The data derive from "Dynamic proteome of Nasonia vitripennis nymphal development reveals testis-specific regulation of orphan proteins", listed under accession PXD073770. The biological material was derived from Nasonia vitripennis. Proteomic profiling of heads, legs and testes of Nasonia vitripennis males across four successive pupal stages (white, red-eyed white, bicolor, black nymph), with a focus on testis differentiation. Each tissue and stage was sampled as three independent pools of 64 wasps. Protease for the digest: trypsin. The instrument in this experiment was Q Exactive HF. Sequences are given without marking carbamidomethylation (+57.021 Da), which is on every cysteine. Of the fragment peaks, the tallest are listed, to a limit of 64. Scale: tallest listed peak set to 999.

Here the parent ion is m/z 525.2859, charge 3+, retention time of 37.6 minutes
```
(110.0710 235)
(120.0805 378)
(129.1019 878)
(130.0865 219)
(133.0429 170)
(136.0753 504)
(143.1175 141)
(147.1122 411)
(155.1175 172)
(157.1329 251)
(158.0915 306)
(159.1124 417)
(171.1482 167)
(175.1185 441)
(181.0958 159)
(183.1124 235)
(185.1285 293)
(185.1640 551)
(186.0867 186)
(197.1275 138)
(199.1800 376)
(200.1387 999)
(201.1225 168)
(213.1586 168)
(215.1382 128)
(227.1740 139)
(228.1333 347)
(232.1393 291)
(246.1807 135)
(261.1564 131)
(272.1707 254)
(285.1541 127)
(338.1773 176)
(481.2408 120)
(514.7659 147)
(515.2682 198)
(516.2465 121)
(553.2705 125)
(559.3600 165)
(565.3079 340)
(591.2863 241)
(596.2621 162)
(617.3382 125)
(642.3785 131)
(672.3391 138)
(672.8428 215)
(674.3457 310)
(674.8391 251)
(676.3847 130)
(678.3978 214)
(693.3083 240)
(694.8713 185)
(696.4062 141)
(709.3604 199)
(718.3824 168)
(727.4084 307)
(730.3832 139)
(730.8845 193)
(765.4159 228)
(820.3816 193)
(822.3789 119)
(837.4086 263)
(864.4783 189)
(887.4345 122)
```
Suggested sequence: LLCCLSGKPTPTVK (probable, 90%)
Modified residues: only the fixed ones | Cleavages seen: 6 of 13 | Order not shown by the fragments: C3-K8, T10-T12
Ion assignments: y1-H2O at 129.1019; y1-NH3 at 130.0865; Imm-C(cam) at 133.0429; y1 at 147.1122; a2 at 199.1800; b2 at 227.1740; y2 at 246.1807; b9++ at 515.2682; y6 at 642.3785; y12++ at 674.3457; y13++ at 730.8845